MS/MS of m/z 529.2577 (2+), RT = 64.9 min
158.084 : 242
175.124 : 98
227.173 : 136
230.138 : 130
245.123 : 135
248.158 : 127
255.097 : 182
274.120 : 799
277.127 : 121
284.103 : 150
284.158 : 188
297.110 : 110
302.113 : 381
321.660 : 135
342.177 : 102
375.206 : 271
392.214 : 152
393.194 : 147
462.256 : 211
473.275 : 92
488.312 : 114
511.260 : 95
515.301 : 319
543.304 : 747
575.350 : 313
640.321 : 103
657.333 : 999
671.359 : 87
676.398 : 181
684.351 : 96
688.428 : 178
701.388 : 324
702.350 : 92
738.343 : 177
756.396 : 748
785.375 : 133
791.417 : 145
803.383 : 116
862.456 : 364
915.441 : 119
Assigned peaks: 657.33 y5, 756.40 y6 +V, 302.11 b2 +DW, 640.32 y5-17, 284.10 b2-18, 274.12 a2
Proposed peptides:
1. DWVTFYAR (confidence 0.90)
Mods: none; Formula: C51H68N12O13; Calculated monoisotopic mass: 1056.5029 Da; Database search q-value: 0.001; Protein match: protein-ribulosamine 3-kinase (Fn3krp, F7F739); Location: 689-696; Organism: Rattus norvegicus; Precursor neutral mass: 1056.501 Da

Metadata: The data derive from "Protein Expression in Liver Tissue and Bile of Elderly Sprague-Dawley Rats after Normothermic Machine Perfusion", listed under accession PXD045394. Sample from Rattus norvegicus. Experimental condition: strain: Sprague-Dawley; material: liver tissue. Enzyme used for proteolysis: trypsin. The experiment used impact II as its mass spectrometer.